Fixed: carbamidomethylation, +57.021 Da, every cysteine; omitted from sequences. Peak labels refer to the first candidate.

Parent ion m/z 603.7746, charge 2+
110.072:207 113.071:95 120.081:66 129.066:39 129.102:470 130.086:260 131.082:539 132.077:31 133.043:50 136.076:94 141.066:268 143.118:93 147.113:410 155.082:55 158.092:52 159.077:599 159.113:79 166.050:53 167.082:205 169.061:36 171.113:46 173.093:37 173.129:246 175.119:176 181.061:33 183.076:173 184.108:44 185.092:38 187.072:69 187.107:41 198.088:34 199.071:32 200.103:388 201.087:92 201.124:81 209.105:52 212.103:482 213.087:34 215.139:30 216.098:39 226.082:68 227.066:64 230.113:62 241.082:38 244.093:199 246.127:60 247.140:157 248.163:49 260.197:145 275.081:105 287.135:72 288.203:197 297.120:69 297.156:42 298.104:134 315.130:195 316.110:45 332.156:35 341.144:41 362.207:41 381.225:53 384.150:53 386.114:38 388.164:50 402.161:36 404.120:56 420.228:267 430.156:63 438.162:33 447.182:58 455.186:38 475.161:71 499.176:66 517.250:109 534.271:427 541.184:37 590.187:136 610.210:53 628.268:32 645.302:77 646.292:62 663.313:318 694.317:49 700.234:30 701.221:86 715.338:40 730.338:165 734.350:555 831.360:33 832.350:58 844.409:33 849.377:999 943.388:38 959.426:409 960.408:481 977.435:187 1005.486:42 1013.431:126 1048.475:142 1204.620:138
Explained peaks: y1 +K at 147.113, y2 +I at 260.197, y3 +C at 420.228, y4 +N at 534.271, y5 +E at 663.313, y5 2+ at 332.156, y6 +A at 734.350, y7 +D at 849.377, y8 +Q at 977.435, y9 +A at 1048.475, b2 +AS at 159.077, b3 +A at 230.113, y1-H2O at 129.102, y1-NH3 at 130.086, y5-H2O at 645.302, y5-NH3 at 646.292, y7-H2O at 831.360, y7-NH3 at 832.350, y8-H2O at 959.426, y8-NH3 at 960.408, b2-H2O at 141.066, b3-H2O at 212.103, b4-NH3 at 341.144, b5-H2O at 455.186, a2 at 131.082, internal AE-CO at 173.093, internal AE-H2O at 183.076, internal DA at 187.072, internal AQ at 200.103, internal AE at 201.087, internal QD-CO at 216.098, internal QD at 244.093, internal NC at 275.081, internal SAQ at 287.135, internal AQD at 315.130, internal NCI at 388.164, internal SAQD at 402.161, internal DAEN at 430.156, internal AENC at 475.161, immonium C(cam) at 133.043
Call: ASAQDAENCIK, confident
Precursor error: -0.0 ppm
Matched intensity: 67%
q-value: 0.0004
Precursor neutral mass: 1205.535 Da
Stretches of unproven order: A1-S2

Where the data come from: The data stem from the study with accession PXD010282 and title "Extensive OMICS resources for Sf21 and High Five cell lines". Organisms in this study: Spodoptera frugiperda and Trichoplusia ni. Enzyme used for proteolysis: trypsin. Fragments with a clear isotope pattern were recalculated as singly charged ions.